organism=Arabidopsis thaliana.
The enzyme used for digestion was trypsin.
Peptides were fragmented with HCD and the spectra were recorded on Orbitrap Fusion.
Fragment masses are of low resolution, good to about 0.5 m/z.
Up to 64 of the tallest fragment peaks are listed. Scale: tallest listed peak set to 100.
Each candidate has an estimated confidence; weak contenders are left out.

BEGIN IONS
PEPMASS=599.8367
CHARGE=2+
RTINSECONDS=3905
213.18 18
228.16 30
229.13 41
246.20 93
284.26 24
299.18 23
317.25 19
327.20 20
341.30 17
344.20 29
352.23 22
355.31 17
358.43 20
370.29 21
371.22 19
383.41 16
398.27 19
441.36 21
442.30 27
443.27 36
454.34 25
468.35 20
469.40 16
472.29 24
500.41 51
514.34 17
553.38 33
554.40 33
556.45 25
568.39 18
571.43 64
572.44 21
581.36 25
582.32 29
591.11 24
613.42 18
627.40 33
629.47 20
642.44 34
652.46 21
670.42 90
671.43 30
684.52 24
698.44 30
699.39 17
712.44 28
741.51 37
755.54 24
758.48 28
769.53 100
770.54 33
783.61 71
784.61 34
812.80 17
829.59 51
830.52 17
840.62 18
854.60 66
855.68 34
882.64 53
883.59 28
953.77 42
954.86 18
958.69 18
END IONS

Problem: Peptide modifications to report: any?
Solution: Nope.

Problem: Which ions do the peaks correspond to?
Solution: 228.16: b3 | 246.20: y2 | 317.25: y3 | 327.20: b4 | 442.30: b5 | 553.38: b6-H2O | 571.43: b6 | 572.44: b6+i | 591.11: parent-H2O²⁺ | 652.46: b7-H2O | 670.42: b7 | 671.43: b7+i | 769.53: b8 | 770.54: b8+i | 882.64: b9 | 883.59: b9+i | 953.77: b10 | 954.86: b10+i

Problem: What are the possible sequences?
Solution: AVGVDEVVLAIN (almost certain, 99%)